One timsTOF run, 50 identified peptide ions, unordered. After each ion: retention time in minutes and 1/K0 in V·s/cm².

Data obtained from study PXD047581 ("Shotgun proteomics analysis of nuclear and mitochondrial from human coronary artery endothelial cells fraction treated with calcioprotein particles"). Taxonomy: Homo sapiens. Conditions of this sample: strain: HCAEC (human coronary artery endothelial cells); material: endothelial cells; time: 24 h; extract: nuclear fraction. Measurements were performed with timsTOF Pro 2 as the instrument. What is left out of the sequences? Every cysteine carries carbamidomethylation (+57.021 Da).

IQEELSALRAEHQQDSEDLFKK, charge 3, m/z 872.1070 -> 1/K0 1.065, RT 24.0 min
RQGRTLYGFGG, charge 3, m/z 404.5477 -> 1/K0 0.696, RT 14.7 min
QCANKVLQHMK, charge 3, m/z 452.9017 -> 1/K0 0.757, RT 8.1 min
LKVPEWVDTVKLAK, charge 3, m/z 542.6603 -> 1/K0 0.815, RT 33.1 min
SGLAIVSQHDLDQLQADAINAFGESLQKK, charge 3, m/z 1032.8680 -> 1/K0 1.257, RT 49.0 min
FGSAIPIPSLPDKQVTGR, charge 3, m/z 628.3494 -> 1/K0 0.827, RT 36.5 min
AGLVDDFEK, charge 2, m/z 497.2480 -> 1/K0 0.829, RT 22.8 min
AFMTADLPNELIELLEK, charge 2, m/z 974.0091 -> 1/K0 1.176, RT 53.7 min
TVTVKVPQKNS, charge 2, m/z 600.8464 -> 1/K0 0.917, RT 9.5 min
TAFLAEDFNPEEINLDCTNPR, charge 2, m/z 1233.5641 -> 1/K0 1.268, RT 45.4 min
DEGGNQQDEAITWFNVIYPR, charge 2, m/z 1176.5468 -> 1/K0 1.223, RT 51.1 min
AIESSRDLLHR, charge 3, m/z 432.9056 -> 1/K0 0.733, RT 11.2 min
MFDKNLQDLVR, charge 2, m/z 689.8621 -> 1/K0 1.023, RT 29.2 min
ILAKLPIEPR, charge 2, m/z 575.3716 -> 1/K0 0.964, RT 25.2 min
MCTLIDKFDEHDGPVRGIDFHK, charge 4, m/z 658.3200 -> 1/K0 0.885, RT 30.9 min
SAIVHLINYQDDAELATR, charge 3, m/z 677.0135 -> 1/K0 0.883, RT 32.7 min
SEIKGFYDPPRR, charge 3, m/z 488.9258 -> 1/K0 0.780, RT 12.7 min
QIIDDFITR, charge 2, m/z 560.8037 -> 1/K0 0.881, RT 33.2 min
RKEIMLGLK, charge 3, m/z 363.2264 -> 1/K0 0.693, RT 12.4 min
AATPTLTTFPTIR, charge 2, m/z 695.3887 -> 1/K0 0.974, RT 35.2 min
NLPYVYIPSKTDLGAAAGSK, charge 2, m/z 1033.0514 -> 1/K0 1.209, RT 35.0 min
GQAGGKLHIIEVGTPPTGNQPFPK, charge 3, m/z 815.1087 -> 1/K0 0.963, RT 28.4 min
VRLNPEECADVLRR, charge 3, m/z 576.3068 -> 1/K0 0.852, RT 19.3 min
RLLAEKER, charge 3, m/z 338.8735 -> 1/K0 0.713, RT 6.9 min
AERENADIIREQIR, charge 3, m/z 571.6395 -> 1/K0 0.857, RT 14.2 min
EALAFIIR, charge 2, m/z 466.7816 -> 1/K0 0.812, RT 35.7 min
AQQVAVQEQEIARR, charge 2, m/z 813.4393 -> 1/K0 1.079, RT 12.0 min
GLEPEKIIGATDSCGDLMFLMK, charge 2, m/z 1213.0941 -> 1/K0 1.307, RT 47.3 min
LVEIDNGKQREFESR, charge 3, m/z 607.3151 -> 1/K0 0.872, RT 13.4 min
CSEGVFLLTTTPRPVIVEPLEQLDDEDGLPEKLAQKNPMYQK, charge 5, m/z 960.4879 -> 1/K0 1.086, RT 49.3 min
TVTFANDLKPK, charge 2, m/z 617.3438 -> 1/K0 0.957, RT 17.0 min
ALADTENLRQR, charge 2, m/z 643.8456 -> 1/K0 0.968, RT 10.3 min
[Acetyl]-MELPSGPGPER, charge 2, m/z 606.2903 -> 1/K0 0.886, RT 31.0 min
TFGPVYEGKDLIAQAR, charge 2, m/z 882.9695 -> 1/K0 1.165, RT 29.9 min
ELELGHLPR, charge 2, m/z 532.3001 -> 1/K0 0.892, RT 21.3 min
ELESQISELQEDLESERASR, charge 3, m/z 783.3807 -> 1/K0 0.982, RT 37.0 min
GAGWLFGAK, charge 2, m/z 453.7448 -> 1/K0 0.773, RT 30.3 min
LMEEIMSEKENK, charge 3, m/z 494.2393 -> 1/K0 0.802, RT 17.0 min
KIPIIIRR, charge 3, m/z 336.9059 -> 1/K0 0.689, RT 13.3 min
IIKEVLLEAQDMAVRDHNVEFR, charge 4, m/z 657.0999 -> 1/K0 0.903, RT 38.9 min
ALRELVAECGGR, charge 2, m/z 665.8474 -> 1/K0 0.951, RT 14.0 min
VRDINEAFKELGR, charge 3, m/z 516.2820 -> 1/K0 0.825, RT 21.9 min
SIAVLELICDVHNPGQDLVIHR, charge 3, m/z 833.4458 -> 1/K0 1.025, RT 47.0 min
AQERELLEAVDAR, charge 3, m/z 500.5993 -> 1/K0 0.821, RT 21.0 min
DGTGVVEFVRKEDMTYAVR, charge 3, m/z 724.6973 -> 1/K0 0.934, RT 33.4 min
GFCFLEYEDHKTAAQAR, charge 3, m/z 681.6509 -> 1/K0 0.927, RT 23.6 min
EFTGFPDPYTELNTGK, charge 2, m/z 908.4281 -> 1/K0 1.098, RT 40.8 min
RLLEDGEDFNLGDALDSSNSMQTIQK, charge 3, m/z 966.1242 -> 1/K0 1.016, RT 40.9 min
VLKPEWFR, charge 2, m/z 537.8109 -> 1/K0 0.886, RT 23.1 min
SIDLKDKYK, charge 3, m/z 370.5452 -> 1/K0 0.707, RT 9.1 min